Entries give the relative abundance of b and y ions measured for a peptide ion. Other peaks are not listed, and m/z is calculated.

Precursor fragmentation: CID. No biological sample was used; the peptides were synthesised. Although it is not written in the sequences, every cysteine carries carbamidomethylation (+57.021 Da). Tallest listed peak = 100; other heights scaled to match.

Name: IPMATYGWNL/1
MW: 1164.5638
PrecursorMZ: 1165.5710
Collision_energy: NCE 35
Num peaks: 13
342.185 2 b3
413.222 2 b4
432.224 2 y3
514.269 12 b5
652.309 15 y5
677.333 33 b6
734.354 20 b7
753.357 16 y6
824.394 13 y7
920.433 84 b8
955.434 8 y8
1034.476 100 b9
1052.487 40 y9

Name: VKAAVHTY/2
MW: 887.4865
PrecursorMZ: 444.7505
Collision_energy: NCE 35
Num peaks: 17
182.081 4 y1
228.171 28 b2
283.129 14 y2
299.208 8 b3
303.690 2 b6++
331.169 3 y6++
354.214 19 b7++
370.245 3 b4
395.216 27 y7++
420.188 9 y3
469.313 5 b5
519.256 5 y4
590.293 12 y5
606.372 16 b6
661.330 100 y6
707.420 3 b7
789.425 2 y7

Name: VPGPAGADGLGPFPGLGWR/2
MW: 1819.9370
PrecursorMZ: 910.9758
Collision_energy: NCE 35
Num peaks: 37
418.220 6 y3
422.240 3 b5
479.261 3 b6
493.764 3 y9++
531.304 3 y4
550.298 5 b7
588.325 3 y5
636.330 1 y12++
665.325 41 b8
671.849 2 y13++
685.378 54 y6
700.359 2 y14++
722.347 4 b9
735.878 10 y15++
784.404 23 y16++
812.915 34 y17++
832.446 4 y7
835.431 23 b10
861.442 95 y18++
892.452 38 b11
929.499 25 y8
986.521 76 y9
989.505 1 b12
1099.605 10 y10
1136.573 19 b13
1156.626 100 y11
1233.626 2 b14
1271.653 31 y12
1290.648 2 b15
1342.690 8 y13
1399.712 16 y14
1403.732 4 b16
1460.753 2 b17
1470.749 2 y15
1567.802 1 y16
1624.823 12 y17
1646.833 3 b18

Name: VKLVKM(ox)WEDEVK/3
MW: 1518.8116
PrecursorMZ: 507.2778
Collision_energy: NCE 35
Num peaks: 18
228.171 6 b2
246.181 9 y2
341.255 2 b3
375.224 2 y3
440.323 2 b4
476.708 2 y7++
490.251 2 y4
540.755 4 y8++
568.418 1 b5
573.305 4 b9++
590.289 8 y9++
619.293 2 y5
637.826 12 b10++
646.831 100 y10++
687.360 2 b11++
710.879 8 y11++
805.373 2 y6
952.408 1 y7

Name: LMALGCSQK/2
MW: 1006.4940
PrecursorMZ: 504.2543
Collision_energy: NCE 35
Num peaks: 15
245.132 28 b2
316.169 24 b3
362.203 3 y3
382.192 6 y7++
429.253 13 b4
447.712 8 y8++
486.274 32 b5
522.234 5 y4
579.255 53 y5
646.305 4 b6
692.340 26 y6
733.337 1 b7
763.377 100 y7
861.396 5 b8
894.417 4 y8

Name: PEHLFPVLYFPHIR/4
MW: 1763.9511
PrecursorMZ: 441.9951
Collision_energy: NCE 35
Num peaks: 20
261.661 2 y4++
312.661 13 b5++
335.195 1 y5++
361.187 3 b6++
364.162 3 b3
381.222 100 y9+++
410.721 4 b7++
416.727 2 y6++
425.262 2 y3
430.245 4 y10+++
467.263 2 b8++
473.269 9 y7++
477.246 9 b4
522.315 8 y4
548.795 1 b9++
571.329 30 y9++
624.314 19 b5
669.383 3 y5
832.446 2 y6
945.531 2 y7